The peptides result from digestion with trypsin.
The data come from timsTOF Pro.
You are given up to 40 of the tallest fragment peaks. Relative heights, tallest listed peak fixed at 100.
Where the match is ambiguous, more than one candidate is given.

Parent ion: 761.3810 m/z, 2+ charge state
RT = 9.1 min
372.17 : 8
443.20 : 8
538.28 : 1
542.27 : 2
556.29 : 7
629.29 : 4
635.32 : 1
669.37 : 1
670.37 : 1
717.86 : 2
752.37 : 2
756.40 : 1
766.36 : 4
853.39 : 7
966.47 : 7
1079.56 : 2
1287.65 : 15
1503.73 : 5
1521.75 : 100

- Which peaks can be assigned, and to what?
  542.27 is y4; 629.29 is y5 +S; 766.36 is y6 +H; 853.39 is y7 +S; 966.47 is y8 +L; 1079.56 is y9 +I; 1287.65 is y11 +HA; 717.86 is y12 2+ +F; 372.17 is b3 +SFH; 443.20 is b4 +A; 556.29 is b5 +I; 669.37 is b6 +L; 756.40 is b7 +S; 635.32 is y11-H2O 2+; 538.28 is b5-H2O; 752.37 is prec-H2O 2+; 1521.75 is prec

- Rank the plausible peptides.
  SFHAILSHSTHER
Posterior probability: 0.99